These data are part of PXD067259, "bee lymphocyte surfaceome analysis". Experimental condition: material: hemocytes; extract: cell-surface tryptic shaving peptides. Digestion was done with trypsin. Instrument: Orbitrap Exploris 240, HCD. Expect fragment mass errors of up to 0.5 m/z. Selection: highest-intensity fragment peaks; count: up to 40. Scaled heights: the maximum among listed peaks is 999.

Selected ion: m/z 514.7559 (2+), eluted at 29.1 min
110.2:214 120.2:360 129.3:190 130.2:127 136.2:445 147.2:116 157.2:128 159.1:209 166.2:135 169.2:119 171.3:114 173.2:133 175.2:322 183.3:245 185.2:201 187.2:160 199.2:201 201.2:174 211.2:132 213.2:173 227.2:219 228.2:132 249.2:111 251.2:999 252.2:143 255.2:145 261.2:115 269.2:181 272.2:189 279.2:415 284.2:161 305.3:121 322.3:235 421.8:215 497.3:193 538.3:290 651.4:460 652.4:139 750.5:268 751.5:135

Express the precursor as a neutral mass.
1027.497 Da, where the mass equals 2 times (m/z − 1.00728).

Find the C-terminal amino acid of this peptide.
It is arginine (R).

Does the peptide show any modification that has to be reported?
No, there is none to report.

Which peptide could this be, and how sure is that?
DYVLSEFR (0.99)

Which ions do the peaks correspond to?
ion	m/z
a2+	251.2
y5+	651.4
imm(Y)	136.2
b2+	279.2
imm(F)	120.2
y1+	175.2
y4+	538.3
y6+	750.5
y2+	322.3
y5+ isotope	652.4
y6+ isotope	751.5
y1-H2O+	157.2

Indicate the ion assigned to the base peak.
Peak at m/z 251.2, assigned a2+: the first 2 residues (DY), charge 1+, minus CO.

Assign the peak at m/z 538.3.
For m/z 538.3, the assignment is y4+: the last 4 residues (SEFR), charge 1+.

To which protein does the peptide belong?
RNA helicase (411250, A0A7M7GSV8), residues 395 to 402.